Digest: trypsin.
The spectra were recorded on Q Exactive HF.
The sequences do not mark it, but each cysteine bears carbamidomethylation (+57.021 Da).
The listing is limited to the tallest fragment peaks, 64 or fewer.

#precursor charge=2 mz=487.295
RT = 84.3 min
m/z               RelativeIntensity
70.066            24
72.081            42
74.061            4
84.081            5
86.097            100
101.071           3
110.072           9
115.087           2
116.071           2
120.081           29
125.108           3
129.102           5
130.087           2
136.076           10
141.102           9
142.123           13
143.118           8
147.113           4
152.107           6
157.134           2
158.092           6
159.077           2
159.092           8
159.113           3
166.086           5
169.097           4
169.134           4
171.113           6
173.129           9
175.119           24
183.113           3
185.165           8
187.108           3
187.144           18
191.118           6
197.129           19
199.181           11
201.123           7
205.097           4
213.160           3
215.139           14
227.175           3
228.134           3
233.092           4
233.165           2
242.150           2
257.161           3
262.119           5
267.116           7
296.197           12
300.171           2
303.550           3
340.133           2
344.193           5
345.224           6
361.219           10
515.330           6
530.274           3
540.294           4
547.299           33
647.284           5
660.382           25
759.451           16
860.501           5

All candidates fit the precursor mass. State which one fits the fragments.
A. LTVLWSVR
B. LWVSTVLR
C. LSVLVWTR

Select A (LTVLWSVR). Matched ions (b and y): 7 for A, 3 for B and 3 for C.

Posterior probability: 0.99
Explained peaks: immonium L/I at 86.097, immonium V at 72.081, y4 at 547.299, y5 at 660.382, y1 at 175.119, b2-H2O at 197.129, a2 at 187.144, y6 at 759.451, b2 at 215.139, b3-H2O at 296.197, y3 at 361.219, int(TV-CO) at 173.129, immonium W at 159.092, int(VL-CO) at 185.165, int(TV) at 201.123, y1-NH3 at 158.092, y7 at 860.501, y3-NH3 at 344.193, int(SV-H2O) at 169.097, immonium T at 74.061, int(TV-H2O) at 183.113, y2-NH3 at 257.161, y4-NH3 at 530.274, int(SV-CO) at 159.113, int(SV) at 187.108, int(VL) at 213.160, int(LW) at 300.171